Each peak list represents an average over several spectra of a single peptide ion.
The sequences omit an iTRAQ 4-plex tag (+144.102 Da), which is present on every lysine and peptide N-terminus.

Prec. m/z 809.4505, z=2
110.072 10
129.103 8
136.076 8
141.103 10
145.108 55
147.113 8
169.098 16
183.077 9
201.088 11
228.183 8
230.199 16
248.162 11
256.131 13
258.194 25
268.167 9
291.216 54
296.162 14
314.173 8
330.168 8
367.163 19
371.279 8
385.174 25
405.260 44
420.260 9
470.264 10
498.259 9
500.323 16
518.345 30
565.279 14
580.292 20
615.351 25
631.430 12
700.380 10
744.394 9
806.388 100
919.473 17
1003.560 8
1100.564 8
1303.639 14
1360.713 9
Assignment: ILEDENEIINK
Certainty: 99%
Formula: C65[13C]6H120N16[15N]2O24; Monoisotopic mass: 1616.8865 Da; Backbone bonds with an ion: 9 of 10; Residues whose order the peaks leave open: N6-E7
Fragment annotation:
m/z 145.11: tag ion
m/z 230.20: a1
m/z 258.19: b1
m/z 291.22: y1
m/z 371.28: b2
m/z 405.26: y2
m/z 470.26: internal NEII
m/z 500.32: b3
m/z 518.35: y3
m/z 615.35: b4
m/z 631.43: y4
m/z 744.39: b5
m/z 1003.56: y7
m/z 1100.56: b8
m/z 1360.71: y10

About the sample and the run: The analysed material came from Plasmodium falciparum. Fragmented using HCD.